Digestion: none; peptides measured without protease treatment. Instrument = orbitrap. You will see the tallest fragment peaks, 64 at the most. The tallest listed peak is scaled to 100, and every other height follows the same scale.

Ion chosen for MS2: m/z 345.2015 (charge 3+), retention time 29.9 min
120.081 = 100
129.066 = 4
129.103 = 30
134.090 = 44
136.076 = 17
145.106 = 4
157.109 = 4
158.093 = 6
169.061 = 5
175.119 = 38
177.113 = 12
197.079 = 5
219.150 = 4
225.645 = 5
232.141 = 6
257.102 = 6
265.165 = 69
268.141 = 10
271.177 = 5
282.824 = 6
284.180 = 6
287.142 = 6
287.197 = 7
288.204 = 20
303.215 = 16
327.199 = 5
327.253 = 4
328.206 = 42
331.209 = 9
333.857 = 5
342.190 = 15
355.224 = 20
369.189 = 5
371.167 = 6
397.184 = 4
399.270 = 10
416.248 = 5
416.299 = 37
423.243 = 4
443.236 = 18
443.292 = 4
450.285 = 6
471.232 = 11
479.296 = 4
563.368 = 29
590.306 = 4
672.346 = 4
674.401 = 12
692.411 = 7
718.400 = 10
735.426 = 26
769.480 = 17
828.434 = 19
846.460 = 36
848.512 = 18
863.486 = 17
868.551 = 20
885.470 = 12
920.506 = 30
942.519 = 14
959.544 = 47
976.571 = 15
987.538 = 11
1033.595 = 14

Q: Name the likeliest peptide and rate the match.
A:
1. GQREFKRI (0.99)

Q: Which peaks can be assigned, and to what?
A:
288.204	y(2)
416.299	y(3)
563.368	y(4)
692.411	y(5)
848.512	y(6)
976.571	y(7)
342.190	b(3)
471.232	b(4)
271.177	y(2)-NH3
399.270	y(3)-NH3
674.401	y(5)-H2O
416.248	y(6)-NH3^2
959.544	y(7)-NH3
169.061	b(2)-NH3
885.470	b(7)-NH3
443.236	b(7)-NH3^2
158.093	a(2)
1033.595	precursor
120.081	immonium F

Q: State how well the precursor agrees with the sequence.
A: Calculated m/z: 345.2016; error: -0.2 ppm.